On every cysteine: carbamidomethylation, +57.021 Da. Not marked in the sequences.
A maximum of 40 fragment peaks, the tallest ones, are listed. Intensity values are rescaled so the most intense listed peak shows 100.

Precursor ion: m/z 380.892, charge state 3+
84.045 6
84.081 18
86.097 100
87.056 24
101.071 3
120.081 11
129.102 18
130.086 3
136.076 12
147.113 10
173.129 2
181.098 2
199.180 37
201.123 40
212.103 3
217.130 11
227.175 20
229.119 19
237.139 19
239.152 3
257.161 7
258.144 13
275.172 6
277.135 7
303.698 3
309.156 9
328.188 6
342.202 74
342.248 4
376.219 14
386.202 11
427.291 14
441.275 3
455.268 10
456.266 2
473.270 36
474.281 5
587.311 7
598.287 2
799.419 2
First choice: LIDIVNPTQK (0.99)
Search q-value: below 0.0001 | From protein: Small ribosomal subunit protein uS10 (rpsJ, P48853) | Protein positions: 73-82 | Species: Streptococcus mutans | Measured neutral mass: 1139.654 Da
Peak identities: 86.10 (immonium L/I), 342.20 (b3), 201.12 (int. ID-CO), 199.18 (a2), 473.27 (y4), 87.06 (immonium N), 227.18 (b2), 229.12 (int. ID), 237.14 (y4++), 84.08 (immonium K-NH3), 129.10 (y1-H2O), 376.22 (y3), 258.14 (y2-NH3), 147.11 (y1), 257.16 (y2-H2O), 587.31 (y5), 275.17 (y2), 328.19 (int. DIV), 84.05 (immonium Q-NH3), 212.10 (int. NP), 130.09 (y1-NH3), 101.07 (immonium Q)

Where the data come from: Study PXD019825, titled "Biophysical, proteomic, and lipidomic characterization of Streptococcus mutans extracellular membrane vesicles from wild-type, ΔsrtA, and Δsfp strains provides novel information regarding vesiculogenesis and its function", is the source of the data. Organism of origin: Streptococcus mutans serotype C. Recorded for this sample: material: cytoplasmic membrane; medium: Terleckyj defined medium; genotype: srtA deletion. The peptides come from proteins digested with trypsin. Spectra from Q Exactive HF.